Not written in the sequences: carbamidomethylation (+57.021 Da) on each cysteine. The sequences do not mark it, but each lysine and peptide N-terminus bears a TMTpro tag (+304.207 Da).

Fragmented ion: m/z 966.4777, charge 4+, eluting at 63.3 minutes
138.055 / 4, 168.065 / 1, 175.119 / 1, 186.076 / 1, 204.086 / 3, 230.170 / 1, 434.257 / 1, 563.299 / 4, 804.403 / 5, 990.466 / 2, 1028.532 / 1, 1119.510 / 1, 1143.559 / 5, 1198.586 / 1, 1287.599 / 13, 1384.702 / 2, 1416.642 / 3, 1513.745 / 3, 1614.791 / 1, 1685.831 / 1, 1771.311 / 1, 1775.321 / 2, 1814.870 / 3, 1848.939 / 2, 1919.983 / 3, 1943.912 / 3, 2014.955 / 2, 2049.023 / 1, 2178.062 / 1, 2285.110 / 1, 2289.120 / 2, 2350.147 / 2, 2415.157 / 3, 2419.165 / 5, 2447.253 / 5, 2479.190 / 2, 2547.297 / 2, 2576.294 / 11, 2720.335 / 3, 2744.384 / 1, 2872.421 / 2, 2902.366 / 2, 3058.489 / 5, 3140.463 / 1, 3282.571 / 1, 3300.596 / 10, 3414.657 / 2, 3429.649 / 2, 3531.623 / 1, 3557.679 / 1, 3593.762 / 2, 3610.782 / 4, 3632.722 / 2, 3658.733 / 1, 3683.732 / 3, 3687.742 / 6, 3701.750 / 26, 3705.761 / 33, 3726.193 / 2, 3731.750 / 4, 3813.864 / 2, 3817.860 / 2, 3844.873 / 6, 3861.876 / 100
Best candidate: EEPPRDDAAVETAEEAKEPAEADINELCR
Probability: 99%
Precursor error: -0.2 ppm | Matched intensity: 29% | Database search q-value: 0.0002 | Precursor neutral mass: 3861.882 Da
Matched peaks: 175.119 is y(1), 804.403 is y(6), 990.466 is y(8), 1119.510 is y(9), 1287.599 is y(11), 1416.642 is y(12), 1848.939 is y(13), 1919.983 is y(14), 2049.023 is y(15), 2178.062 is y(16), 2350.147 is y(18), 2479.190 is y(19), 2720.335 is y(22), 3300.596 is y(27), 3429.649 is y(28), 434.257 is b(1), 563.299 is b(2), 1028.532 is b(6), 1143.559 is b(7), 1384.702 is b(10), 1513.745 is b(11), 1614.791 is b(12), 1685.831 is b(13), 1814.870 is b(14), 1943.912 is b(15), 2014.955 is b(16), 2447.253 is b(17), 2576.294 is b(18), 2744.384 is b(20), 3282.571 is y(27)-18

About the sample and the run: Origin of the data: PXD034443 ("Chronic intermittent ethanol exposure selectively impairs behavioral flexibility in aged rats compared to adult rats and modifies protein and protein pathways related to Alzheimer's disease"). Derived from Rattus norvegicus. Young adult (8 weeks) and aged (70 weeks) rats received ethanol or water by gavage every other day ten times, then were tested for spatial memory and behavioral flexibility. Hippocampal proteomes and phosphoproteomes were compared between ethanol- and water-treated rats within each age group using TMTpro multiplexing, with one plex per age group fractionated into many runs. The peptides result from digestion with trypsin. MS instrument: Q Exactive HF.